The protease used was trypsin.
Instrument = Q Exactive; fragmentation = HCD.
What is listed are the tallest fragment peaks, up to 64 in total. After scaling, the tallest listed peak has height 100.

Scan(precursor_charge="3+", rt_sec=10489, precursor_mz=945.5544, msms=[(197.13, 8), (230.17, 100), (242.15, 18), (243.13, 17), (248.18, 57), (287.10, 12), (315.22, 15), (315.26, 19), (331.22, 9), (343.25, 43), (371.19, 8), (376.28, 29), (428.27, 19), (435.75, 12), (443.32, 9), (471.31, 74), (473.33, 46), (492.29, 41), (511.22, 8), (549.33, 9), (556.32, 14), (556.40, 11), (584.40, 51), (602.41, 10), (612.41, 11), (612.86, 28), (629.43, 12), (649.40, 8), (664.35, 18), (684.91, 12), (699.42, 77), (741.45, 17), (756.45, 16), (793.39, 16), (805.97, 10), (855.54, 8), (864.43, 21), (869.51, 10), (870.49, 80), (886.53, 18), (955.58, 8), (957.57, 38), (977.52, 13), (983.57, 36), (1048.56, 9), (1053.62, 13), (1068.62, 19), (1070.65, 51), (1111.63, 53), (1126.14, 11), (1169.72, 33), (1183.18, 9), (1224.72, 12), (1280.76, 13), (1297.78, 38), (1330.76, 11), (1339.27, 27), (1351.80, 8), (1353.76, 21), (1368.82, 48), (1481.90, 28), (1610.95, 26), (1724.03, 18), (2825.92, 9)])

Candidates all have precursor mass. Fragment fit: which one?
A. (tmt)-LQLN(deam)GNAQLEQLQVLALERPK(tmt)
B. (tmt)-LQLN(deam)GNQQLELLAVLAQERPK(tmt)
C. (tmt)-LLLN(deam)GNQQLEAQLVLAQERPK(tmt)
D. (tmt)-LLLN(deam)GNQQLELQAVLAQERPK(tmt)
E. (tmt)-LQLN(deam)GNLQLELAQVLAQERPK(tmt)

Final answer: E, (tmt)-LQLN(deam)GNLQLELAQVLAQERPK(tmt). Matching the b and y ions to the spectrum gives 12 for A, 16 for B, 18 for C, 20 for D and 29 for E.

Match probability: 0.99
Identified fragments: 230.17 (whole tag); 870.49 (b6); 699.42 (b4); 471.31 (b2); 1111.63 (b8); 1070.65 (y7); 584.40 (b3); 1368.82 (y10); 473.33 (y2); 343.25 (b1); 1297.78 (y9); 957.57 (y6); 983.57 (b7); 1169.72 (y8); 376.28 (y1); 1481.90 (y11); 1610.95 (y12); 1353.76 (b10); 1068.62 (y17++); 315.26 (a1); 1724.03 (y13); 242.15 (internal QL); 886.53 (y5); 741.45 (y11++); 243.13 (internal LE); 756.45 (b5); 315.22 (y3++); 1280.76 (y9-NH3); 1053.62 (y7-NH3); 1224.72 (b9); 629.43 (y3); 287.10 (internal N(deam)GN); 684.91 (y10++); 556.40 (a3); 612.41 (y3-NH3); 1126.14 (y18++); 805.97 (y12++); 869.51 (y5-NH3); 443.32 (a2); 955.58 (a7); 371.19 (internal QLE); 649.40 (y9++); 1351.80 (y10-NH3)